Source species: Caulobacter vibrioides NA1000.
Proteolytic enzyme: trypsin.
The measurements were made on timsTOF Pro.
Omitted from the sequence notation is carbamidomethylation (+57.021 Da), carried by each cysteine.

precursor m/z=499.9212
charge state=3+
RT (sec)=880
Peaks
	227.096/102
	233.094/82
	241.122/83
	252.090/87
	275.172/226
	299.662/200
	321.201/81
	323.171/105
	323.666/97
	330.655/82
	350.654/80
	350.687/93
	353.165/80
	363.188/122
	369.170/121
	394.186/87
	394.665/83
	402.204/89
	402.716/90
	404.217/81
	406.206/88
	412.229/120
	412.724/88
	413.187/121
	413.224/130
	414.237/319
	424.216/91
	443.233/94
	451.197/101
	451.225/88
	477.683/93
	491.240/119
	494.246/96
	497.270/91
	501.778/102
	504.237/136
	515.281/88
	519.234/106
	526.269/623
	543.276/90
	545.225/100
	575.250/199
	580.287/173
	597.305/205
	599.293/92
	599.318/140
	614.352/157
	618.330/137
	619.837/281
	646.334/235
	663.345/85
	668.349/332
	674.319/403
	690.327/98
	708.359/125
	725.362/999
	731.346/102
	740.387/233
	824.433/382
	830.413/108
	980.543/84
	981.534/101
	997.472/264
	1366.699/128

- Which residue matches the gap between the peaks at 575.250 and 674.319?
  That is a gap of 99.069, so it matches valine (V) (residue mass 99.068).

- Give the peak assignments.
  [(275.172, "y3"), (412.229, "y4"), (526.269, "y5"), (597.305, "y6"), (668.349, "y7"), (725.362, "y8"), (363.188, "y8^2+"), (824.433, "y9"), (412.724, "y9^2+"), (980.543, "y11"), (413.224, "y13^3+"), (1366.699, "y14"), (575.250, "b5"), (674.319, "b6"), (830.413, "b8"), (451.225, "b9^2+"), (580.287, "y6-NH3"), (404.217, "y9-NH3^2+"), (233.094, "a2"), (494.246, "p-NH3^3+"), (394.186, "internal AANH"), (414.237, "internal KEGV")]

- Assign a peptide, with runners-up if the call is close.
  - MEKEGVVGAANHAGK [near certain, 99%]